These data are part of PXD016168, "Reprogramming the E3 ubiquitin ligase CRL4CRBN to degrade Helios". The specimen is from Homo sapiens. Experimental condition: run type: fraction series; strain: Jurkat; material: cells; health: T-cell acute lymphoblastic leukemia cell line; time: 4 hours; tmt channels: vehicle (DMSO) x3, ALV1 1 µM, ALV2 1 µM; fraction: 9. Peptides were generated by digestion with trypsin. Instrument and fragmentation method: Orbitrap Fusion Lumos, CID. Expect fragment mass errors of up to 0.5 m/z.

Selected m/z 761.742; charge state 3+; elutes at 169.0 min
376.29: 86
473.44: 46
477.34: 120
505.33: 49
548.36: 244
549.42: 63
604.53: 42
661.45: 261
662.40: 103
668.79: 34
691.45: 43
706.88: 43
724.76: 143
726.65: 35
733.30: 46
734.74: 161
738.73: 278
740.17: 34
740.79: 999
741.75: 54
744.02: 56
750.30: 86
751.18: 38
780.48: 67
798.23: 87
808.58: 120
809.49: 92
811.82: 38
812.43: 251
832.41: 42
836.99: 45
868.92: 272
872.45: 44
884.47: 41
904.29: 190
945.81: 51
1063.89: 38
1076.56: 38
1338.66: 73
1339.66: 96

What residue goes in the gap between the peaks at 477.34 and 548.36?
The separation is 71.02, consistent with alanine (A) at residue mass 71.04.

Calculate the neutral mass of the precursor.
Neutral mass: 2282.204 Da; formula: (m/z − 1.00728) × 3.

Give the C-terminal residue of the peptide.
Lysine, written K.

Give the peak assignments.
ion	m/z
y1	376.29
y6++	473.44
y2	477.34
y3	548.36
y3 13C	549.42
y8++	604.53
y4	661.45
y4 13C	662.40
y9++	668.79
b10++	738.73
y5	808.58
b11++	811.82
b12++	868.92
b13++	904.29
b7	1076.56
b9	1338.66

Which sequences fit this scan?
1. (tmt)-LM(ox)LESQEFDHFLATK(tmt), probability 99%